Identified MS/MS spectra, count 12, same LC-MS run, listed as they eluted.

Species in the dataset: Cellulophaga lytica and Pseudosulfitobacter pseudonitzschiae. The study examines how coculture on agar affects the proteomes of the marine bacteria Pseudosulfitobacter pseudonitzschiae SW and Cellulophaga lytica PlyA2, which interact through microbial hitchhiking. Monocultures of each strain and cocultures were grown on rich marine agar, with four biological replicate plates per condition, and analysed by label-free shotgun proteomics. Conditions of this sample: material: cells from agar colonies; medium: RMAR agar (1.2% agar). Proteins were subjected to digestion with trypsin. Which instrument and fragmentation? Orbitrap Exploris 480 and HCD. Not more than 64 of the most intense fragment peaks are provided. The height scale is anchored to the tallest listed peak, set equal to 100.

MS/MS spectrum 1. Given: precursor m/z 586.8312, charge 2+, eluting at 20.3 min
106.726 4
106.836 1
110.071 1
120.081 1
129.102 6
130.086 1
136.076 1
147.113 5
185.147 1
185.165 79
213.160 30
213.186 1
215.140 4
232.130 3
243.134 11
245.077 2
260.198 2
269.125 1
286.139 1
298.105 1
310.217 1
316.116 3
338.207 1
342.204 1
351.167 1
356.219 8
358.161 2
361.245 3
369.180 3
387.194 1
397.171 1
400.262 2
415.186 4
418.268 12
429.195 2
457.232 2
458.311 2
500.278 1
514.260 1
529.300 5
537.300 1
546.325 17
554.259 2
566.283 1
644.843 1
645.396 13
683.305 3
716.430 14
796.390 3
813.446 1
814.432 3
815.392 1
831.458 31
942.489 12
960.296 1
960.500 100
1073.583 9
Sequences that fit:
1. VIEDAVQGTIK, 99%
Matched peaks:
960.500 y9
185.165 a2
831.458 y8
213.160 b2
546.325 y5
716.430 y7
645.396 y6
418.268 y4
942.489 y9-H2O
243.134 int IE
1073.583 y10
129.102 y1-H2O
529.300 y5-NH3
147.113 y1
215.140 int TI
415.186 int EDAV
814.432 y8-NH3
361.245 y3
316.116 int EDA
457.232 b4
358.161 int IED
245.077 int ED
260.198 y2
400.262 y4-H2O
813.446 y8-H2O
342.204 b3
286.139 int DAV
130.086 y1-NH3
298.105 int EDA-H2O
537.300 y10^2

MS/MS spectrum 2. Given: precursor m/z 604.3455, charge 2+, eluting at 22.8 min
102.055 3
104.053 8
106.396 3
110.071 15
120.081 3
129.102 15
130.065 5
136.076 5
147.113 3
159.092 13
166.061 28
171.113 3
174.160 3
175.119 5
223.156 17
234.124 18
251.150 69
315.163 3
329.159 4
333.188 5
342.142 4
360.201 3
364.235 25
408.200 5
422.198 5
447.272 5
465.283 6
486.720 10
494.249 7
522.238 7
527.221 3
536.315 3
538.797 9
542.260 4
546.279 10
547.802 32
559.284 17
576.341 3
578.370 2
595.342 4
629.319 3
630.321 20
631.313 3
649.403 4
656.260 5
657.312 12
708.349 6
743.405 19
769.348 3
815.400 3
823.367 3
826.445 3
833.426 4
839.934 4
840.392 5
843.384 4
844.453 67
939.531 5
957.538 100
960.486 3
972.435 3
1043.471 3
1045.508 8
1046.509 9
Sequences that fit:
1. IHLTLAPEGTR, 99%
Matched peaks:
957.538 y9
251.150 b2
844.453 y8
547.802 y10^2
364.235 b3
630.321 y6
743.405 y7
559.284 y5
223.156 a2
110.071 H immonium
538.797 y10-H2O^2
465.283 b4
333.188 y3
939.531 y9-H2O
447.272 b4-H2O
175.119 y1
542.260 y5-NH3
649.403 b6
595.342 p-H2O^2
102.055 E immonium
826.445 y8-H2O
578.370 b5
Probable second peptide in the scan: RAHEYWEAIEANHEG/3 at m/z 604.61, with y3 342.142, b4 494.249, y5 527.221, y6 656.260, b5 657.312, y7 769.348, b7 972.435, b8 1043.471

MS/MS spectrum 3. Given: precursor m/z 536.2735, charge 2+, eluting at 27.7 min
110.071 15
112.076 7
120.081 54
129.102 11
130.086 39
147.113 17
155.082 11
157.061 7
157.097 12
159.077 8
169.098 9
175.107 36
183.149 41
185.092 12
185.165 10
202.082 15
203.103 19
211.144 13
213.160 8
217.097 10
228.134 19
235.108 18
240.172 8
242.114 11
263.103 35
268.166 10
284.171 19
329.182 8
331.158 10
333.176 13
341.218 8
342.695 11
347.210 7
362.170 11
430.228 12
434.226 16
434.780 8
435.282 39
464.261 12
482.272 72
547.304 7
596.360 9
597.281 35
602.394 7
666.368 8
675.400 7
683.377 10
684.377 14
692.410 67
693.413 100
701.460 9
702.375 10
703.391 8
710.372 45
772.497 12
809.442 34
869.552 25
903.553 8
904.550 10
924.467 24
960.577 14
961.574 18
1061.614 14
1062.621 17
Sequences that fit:
1. FDVLYTGEK, 99%
Matched peaks:
120.081 F immonium
710.372 y6
130.086 y1-NH3
597.281 y5
263.103 b2
809.442 y7
924.467 y8
235.108 a2
147.113 y1
434.226 y4
333.176 y3
129.102 y1-H2O
362.170 b3

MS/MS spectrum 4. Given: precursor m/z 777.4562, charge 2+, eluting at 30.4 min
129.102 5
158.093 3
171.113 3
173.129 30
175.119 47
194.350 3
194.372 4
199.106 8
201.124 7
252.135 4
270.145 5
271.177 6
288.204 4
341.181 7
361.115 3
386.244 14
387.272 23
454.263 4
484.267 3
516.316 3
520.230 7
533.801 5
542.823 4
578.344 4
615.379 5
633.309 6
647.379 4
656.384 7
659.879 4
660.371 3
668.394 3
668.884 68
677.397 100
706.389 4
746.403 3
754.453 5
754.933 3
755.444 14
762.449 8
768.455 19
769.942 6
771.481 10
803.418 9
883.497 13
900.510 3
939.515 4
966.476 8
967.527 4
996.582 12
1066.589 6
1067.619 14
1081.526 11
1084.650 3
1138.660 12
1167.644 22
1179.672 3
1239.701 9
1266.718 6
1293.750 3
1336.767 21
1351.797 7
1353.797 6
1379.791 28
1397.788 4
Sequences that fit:
1. SIPTAAIERVEVLR, 99%
Matched peaks:
677.397 y12^2
668.884 y12-NH3^2
175.119 y1
173.129 a2
1379.791 b13
387.272 y3
1167.644 b11
1336.767 y12-NH3
768.455 p-H2O^2
1067.619 y9-NH3
883.497 y7-NH3
996.582 y8-NH3
1138.660 y10-NH3
771.481 y6
1239.701 y11-NH3
199.106 int PT
1351.797 a13
201.124 b2
341.181 int PTAA
1353.797 y12
1266.718 b12
271.177 y2-NH3
615.379 y5
754.453 y6-NH3
270.145 int PTA
288.204 y2
542.823 y9^2
454.263 int PTAAI
252.135 int PTA-H2O
578.344 y10^2
939.515 b9
516.316 y4
171.113 int PT-CO
1084.650 y9
900.510 y7
668.394 y12-H2O^2
158.093 y1-NH3

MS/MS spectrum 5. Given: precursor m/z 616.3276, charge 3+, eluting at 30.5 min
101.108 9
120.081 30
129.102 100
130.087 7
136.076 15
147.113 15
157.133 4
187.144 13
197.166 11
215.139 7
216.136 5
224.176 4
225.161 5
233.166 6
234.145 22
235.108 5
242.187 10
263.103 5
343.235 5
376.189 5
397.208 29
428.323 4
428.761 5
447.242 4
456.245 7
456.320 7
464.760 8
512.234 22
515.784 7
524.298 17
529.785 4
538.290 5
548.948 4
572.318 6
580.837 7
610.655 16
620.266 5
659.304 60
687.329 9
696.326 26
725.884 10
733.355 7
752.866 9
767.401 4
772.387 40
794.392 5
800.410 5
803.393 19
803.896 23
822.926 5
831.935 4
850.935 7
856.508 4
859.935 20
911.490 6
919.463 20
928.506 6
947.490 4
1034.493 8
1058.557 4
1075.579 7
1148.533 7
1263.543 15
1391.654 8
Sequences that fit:
1. KLTIKDNDFLFDYSK, 99%
Matched peaks:
129.102 y1-H2O
659.304 y5
772.387 y6
120.081 F immonium
397.208 y3
696.326 y11^2
803.896 y13^2 iso1
234.145 y2
512.234 y4
859.935 y14^2
919.463 y7
803.393 y13^2
610.655 p-NH3^3
136.076 Y immonium
147.113 y1
1263.543 y10
187.144 int LT-CO
242.187 b2
725.884 b12^2
687.329 y11-H2O^2
752.866 y12^2
101.108 a1
464.760 b8^2
1391.654 y11
1034.493 y8
456.320 b4
456.245 b8-NH3^2
1075.579 b9
130.087 y1-NH3
1148.533 y9
850.935 b14^2
215.139 int LT
928.506 b8
911.490 b8-NH3
376.189 int DFL
216.136 y2-H2O
263.103 int DF
794.392 y13-H2O^2
235.108 int DF-CO
343.235 b3
538.290 b9^2
225.161 b2-NH3
224.176 b2-H2O
1058.557 b9-NH3
428.323 a4
529.785 b9-NH3^2

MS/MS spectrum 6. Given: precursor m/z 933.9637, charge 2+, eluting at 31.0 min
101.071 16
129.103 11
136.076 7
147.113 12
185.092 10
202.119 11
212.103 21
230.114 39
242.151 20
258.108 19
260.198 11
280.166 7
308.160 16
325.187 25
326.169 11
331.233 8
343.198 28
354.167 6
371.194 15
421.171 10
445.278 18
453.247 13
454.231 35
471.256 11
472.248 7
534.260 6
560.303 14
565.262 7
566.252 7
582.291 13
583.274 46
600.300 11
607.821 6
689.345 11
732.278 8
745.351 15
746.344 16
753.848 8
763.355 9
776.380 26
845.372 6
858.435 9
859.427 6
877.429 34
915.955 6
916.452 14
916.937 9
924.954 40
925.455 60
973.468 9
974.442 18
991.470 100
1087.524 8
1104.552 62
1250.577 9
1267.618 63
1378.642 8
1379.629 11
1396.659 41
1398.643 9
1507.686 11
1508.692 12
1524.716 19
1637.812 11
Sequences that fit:
1. QTLQEYINTSEDNAIK, 99%
Matched peaks:
991.470 y9
1267.618 y11
1104.552 y10
925.455 p-NH3^2
583.274 b5-NH3
1396.659 y12
924.954 p-H2O^2
230.114 b2
454.231 b4-NH3
877.429 y8
343.198 b3
776.380 y7
325.187 b3-H2O
212.103 b2-H2O
242.151 int LQ
258.108 int QE
1524.716 y13
445.278 y4
974.442 y9-NH3
746.344 b6-NH3
101.071 a1
745.351 b6-H2O
371.194 int LQE
560.303 y5
582.291 b5-H2O
453.247 b4-H2O
147.113 y1
1508.692 y13-NH3 iso1
1507.686 y13-NH3
600.300 b5
129.103 y1-H2O
1637.812 y14
326.169 b3-NH3
689.345 y6
260.198 y2
1379.629 y12-NH3
202.119 a2
471.256 b4
421.171 int QEY
973.468 b8-NH3
858.435 b7-H2O
1250.577 y11-NH3
763.355 b6
1378.642 y12-H2O
1087.524 y10-NH3
331.233 y3
136.076 Y immonium
859.427 b7-NH3
534.260 int LQEY

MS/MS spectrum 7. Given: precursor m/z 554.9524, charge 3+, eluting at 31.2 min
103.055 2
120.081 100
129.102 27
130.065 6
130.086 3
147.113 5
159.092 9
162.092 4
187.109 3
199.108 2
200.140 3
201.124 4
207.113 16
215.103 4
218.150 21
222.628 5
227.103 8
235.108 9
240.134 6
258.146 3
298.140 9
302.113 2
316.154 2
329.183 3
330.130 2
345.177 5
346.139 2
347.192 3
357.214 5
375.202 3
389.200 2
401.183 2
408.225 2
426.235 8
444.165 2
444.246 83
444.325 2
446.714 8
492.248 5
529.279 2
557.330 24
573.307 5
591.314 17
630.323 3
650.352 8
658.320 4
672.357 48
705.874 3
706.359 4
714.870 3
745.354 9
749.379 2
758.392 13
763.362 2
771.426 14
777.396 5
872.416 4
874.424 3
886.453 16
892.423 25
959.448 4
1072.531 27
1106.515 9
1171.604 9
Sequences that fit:
1. FSEKVWDVDLPEAK, 99%
Matched peaks:
120.081 F immonium
444.246 y4
672.357 y6
1072.531 y9
129.102 y1-H2O
892.423 b7
557.330 y5
218.150 y2
591.314 b5
207.113 a2
886.453 y8
771.426 y7
758.392 y13^2
298.140 int PEA
1171.604 y10
1106.515 b9
235.108 b2
159.092 W immonium
227.103 int PE
446.714 b7^2
426.235 y4-H2O
650.352 y11^2
240.134 int EK-H2O
492.248 b4
345.177 int SEK
777.396 b6
573.307 b5-H2O
357.214 int EKV
147.113 y1
222.628 y4^2
201.124 y2-NH3
215.103 int DV
706.359 y12-NH3^2
714.870 y12^2
347.192 y3
258.146 int EK
705.874 y12-H2O^2
329.183 y3-H2O
187.109 int DV-CO
130.086 y1-NH3
200.140 y2-H2O
389.200 b6^2
302.113 int WD
330.130 int DVD
199.108 int PE-CO
529.279 int KVWD
346.139 b3-H2O
401.183 int VWD
749.379 y13-H2O^2

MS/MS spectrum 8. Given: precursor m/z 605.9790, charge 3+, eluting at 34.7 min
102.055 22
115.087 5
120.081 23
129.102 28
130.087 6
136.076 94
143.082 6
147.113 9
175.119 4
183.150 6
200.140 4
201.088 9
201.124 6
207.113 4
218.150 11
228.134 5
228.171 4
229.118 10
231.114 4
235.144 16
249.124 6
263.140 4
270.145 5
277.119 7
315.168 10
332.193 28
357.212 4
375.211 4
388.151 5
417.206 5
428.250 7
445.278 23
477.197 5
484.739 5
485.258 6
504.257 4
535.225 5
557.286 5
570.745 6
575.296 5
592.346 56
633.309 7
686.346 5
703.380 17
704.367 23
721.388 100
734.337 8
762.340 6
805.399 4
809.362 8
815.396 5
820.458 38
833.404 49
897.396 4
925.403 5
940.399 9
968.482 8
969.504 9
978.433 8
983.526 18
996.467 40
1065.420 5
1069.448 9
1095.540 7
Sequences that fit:
1. VKEFEAEYVEFLNAK, 99%
Matched peaks:
721.388 y6
136.076 Y immonium
592.346 y5
833.404 b7
996.467 b8
820.458 y7
332.193 y3
129.102 y1-H2O
445.278 y4
704.367 b6
120.081 F immonium
102.055 E immonium
983.526 y8
703.380 y6-H2O
235.144 int YV-CO
218.150 y2
315.168 y3-NH3
229.118 int VE
147.113 y1
201.088 int EA
277.119 int EF
1095.540 b9
428.250 y4-NH3
201.124 y2-NH3
249.124 int EF-CO
130.087 y1-NH3
815.396 b7-H2O
686.346 b6-H2O
228.134 int LN
417.206 b7^2
477.197 int EFEA
357.212 b3
228.171 b2
263.140 int YV
200.140 y2-H2O

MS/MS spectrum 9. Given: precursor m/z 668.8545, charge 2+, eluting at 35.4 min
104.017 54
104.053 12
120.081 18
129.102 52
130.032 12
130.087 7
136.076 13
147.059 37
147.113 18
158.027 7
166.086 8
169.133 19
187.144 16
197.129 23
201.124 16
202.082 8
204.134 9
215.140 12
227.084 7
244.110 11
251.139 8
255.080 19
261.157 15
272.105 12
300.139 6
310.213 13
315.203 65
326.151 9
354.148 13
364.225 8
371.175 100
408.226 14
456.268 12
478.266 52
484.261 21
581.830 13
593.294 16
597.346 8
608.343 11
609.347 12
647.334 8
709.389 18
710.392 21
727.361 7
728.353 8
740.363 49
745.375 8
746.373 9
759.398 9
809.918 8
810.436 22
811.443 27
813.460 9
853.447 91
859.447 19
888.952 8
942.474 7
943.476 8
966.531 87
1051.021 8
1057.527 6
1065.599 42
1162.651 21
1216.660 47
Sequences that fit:
1. C[+71.0371]PVILFDYPAK, 90%
Matched peaks:
371.175 b3
853.447 y7
966.531 y8
315.203 y3
129.102 y1-H2O
478.266 y4
740.363 y6
1065.599 y9
147.059 a1
197.129 int PV
1162.651 y10
484.261 b4
169.133 int PV-CO
859.447 b7
120.081 F immonium
147.113 y1
201.124 y2-NH3
593.294 y5
581.830 y10^2
136.076 Y immonium
310.213 int PVI
272.105 b2
456.268 a4
244.110 a2
597.346 b5
130.087 y1-NH3
Probable second peptide in the scan: VKDETATLSNMTTSLFGGK/3 at m/z 667.34, with y2 204.134, y3 261.157, y4 408.226, y6 608.343, y7 709.389, b7 745.375, y8 810.436

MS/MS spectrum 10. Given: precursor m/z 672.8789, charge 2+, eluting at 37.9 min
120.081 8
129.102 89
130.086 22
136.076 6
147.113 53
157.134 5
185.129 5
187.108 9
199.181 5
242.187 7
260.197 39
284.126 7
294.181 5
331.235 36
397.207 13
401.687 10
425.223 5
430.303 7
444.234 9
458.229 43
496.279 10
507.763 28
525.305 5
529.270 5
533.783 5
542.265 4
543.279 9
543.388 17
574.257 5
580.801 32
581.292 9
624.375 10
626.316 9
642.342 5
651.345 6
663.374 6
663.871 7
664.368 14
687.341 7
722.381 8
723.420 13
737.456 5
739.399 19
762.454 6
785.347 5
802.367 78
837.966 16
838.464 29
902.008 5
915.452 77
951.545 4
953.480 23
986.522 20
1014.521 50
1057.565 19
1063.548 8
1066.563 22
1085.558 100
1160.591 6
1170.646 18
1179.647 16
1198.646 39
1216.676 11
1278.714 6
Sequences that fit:
1. RC[+71.0371]GWLDLVALK, 90%
Matched peaks:
1085.558 b9
129.102 y1-H2O
802.367 b6
915.452 b7
147.113 y1
1014.521 b8
458.229 b7^2
1198.646 b10
260.197 y2
331.235 y3
507.763 b8^2
130.086 y1-NH3
986.522 a8
1057.565 a9
1170.646 y10-H2O
543.388 y5
664.368 p-NH3^2
401.687 b6^2
543.279 b9^2
242.187 y2-H2O
663.871 p-H2O^2
687.341 b5
430.303 y4
785.347 b6-NH3
157.134 int AL-CO
574.257 b4
185.129 int AL
Probable second peptide in the scan: DVKPGELVLLDDGKLMFK/3 at m/z 673.04, with y2 294.181, y3 425.223, b6 626.316, y6 723.420, b7 739.399, b8 838.464, y8 953.480, y9 1066.563, y10 1179.647, y11 1278.714

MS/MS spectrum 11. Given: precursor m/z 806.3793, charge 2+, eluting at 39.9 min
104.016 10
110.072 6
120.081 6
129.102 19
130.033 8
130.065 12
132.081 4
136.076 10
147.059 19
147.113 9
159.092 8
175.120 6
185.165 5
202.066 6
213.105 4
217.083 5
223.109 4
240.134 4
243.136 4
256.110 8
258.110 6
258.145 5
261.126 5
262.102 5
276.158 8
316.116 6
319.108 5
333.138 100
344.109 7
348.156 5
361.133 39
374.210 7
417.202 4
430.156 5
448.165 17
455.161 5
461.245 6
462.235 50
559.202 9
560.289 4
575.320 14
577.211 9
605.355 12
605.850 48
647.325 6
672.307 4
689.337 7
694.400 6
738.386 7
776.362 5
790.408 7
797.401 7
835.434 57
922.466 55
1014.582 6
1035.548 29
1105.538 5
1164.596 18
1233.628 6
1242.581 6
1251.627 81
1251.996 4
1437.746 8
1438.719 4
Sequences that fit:
1. C[+71.0371]WSELSPYIWEK, 90%
Matched peaks:
333.138 a2
1251.627 y10
835.434 y6
922.466 y7
462.235 y3
361.133 b2
1035.548 y8
147.059 a1
129.102 y1-H2O
1164.596 y9
448.165 b3
575.320 y4
136.076 Y immonium
147.113 y1
577.211 b4
559.202 b4-H2O
276.158 y2
159.092 W immonium
374.210 int PYI
738.386 y5
258.145 y2-H2O
348.156 int SPY
217.083 int SE
261.126 int PY
430.156 b3-H2O
417.202 int SELS
560.289 int PYIW
243.136 int EL

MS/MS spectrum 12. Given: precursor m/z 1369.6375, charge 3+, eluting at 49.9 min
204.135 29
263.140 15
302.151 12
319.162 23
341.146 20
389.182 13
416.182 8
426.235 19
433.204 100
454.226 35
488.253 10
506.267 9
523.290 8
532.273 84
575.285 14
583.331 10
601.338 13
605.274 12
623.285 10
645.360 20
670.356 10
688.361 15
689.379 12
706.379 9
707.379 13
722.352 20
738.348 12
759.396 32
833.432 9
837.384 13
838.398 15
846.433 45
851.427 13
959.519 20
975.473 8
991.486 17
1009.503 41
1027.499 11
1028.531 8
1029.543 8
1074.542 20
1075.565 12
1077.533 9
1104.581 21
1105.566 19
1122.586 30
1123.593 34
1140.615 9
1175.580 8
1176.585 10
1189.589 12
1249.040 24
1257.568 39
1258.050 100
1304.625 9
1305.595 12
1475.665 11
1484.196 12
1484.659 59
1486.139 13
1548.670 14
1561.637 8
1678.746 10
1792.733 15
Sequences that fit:
1. TFSVALSYGTIPEGGIPFGSSFVDEDEDDDLSNIVNDGK, 90%
Matched peaks:
433.204 y4
532.273 y5
846.433 y8
1009.503 b10-H2O
1123.593 b11-H2O iso1
759.396 y7
1122.586 b11-H2O
204.135 y2
1249.040 y23-NH3^2
319.162 y3
341.146 int PEGG
645.360 y6
959.519 y9
1074.542 y10
688.361 b7-H2O
1792.733 y16
1548.670 y14
389.182 int PFGS
851.427 b8-H2O
601.338 b6-H2O
1189.589 y11
302.151 int PFG
1305.595 y24-NH3^2
1027.499 b10
1475.665 y28-NH3^2
488.253 b5-H2O
623.285 int PFGSSF
506.267 b5
706.379 b7
416.182 y4-NH3